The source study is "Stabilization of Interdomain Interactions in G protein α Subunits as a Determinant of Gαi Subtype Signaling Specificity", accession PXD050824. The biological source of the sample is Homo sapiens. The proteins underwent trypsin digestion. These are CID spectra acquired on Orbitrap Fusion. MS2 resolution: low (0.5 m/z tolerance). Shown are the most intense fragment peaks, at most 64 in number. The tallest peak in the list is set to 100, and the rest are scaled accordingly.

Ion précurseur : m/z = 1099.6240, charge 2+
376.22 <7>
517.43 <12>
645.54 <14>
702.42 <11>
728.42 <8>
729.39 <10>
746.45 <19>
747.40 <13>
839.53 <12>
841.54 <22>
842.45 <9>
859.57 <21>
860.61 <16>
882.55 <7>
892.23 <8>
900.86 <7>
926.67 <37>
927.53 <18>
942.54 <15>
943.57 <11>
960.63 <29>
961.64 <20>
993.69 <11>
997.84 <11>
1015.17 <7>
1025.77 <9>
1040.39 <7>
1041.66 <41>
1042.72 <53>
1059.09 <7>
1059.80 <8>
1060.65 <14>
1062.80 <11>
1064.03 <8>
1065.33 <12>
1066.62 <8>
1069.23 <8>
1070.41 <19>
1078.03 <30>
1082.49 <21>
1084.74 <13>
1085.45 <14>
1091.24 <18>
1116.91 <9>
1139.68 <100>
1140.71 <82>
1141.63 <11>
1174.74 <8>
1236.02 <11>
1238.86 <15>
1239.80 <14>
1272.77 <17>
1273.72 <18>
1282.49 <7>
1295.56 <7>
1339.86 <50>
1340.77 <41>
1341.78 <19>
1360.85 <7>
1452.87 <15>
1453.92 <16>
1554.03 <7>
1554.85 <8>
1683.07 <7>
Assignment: [+229.1629]-STVQTITVGGVSTSQFK[+229.1629]
How sure: 99%
PTMs: a TMT 6/10/11-plex tag on the N-terminus and a TMT 6/10/11-plex tag on K17 | Calculated monoisotopic mass: 2197.2360 Da | Bonds covered: 10 of 16 | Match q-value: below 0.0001 | Taxon: Homo sapiens | Neutral mass: 2197.233 Da | Order not shown by the fragments: S1-V3, T13-F16
Peak identities: 376.22 y1+, 839.53 y5+, 926.67 y6+, 1025.77 y7+, 1139.68 y9+, 1238.86 y10+, 1339.86 y11+, 1452.87 y12+, 1554.03 y13+, 517.43 b3+, 645.54 b4+, 746.45 b5+, 859.57 b6+, 960.63 b7+, 1059.80 b8+, 1272.77 b11+, 728.42 b5-H2O+, 729.39 b5-NH3+, 841.54 b6-H2O+, 942.54 b7-H2O+, 1041.66 b8-H2O+, 1042.72 b8-NH3+, 927.53 y6+ 13C, 961.64 b7+ 13C, 1140.71 y9+ 13C, 1239.80 y10+ 13C, 1340.77 y11+ 13C, 1453.92 y12+ 13C, 1554.85 y13+ 13C